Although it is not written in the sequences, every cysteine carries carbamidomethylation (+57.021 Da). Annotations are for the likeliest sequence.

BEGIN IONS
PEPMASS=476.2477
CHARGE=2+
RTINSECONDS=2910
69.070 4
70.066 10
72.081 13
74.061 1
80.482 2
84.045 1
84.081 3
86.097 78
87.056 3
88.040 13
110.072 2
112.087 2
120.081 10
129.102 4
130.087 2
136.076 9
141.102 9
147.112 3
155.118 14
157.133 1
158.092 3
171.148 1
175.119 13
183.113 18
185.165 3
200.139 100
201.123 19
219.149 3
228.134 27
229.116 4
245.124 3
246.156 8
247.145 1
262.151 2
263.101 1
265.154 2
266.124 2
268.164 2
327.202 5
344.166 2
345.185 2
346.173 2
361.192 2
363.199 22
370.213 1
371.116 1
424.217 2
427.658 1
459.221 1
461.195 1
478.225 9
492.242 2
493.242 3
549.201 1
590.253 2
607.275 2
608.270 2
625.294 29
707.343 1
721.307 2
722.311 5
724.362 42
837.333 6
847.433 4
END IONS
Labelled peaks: y1 +R at 175.119 | y2 +S at 262.151 | y3 +T at 363.199 | y4 +D at 478.225 | y5 +F at 625.294 | y6 +V at 724.362 | b2 +NI at 228.134 | b3 +V at 327.202 | y1-NH3 at 158.092 | y2-NH3 at 245.124 | y3-H2O at 345.185 | y3-NH3 at 346.173 | y4-NH3 at 461.195 | y5-NH3 at 608.270 | y6-NH3 at 707.343 | a1 at 87.056 | a2 at 200.139 | int VF-CO at 219.149 | int VF at 247.145 | int FD at 263.101 | immonium V at 72.081 | immonium T at 74.061 | immonium L/I at 86.097 | immonium D at 88.040 | immonium R-NH3 at 112.087 | immonium F at 120.081
Match: NIVFDTSR
Est. probability: 99%
Modified residues: none; Precursor error: -1.4 ppm; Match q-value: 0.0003; Protein: Uncharacterized protein (PBR_1709, D8DV93); Measured neutral mass: 950.481 Da; Order taken from the database: N1-I2

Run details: Organism: Segatella baroniae B14. Experimental condition: strain: B14; material: cells; medium: M2-B. Digested with trypsin. Measured on Q Exactive HF (HCD).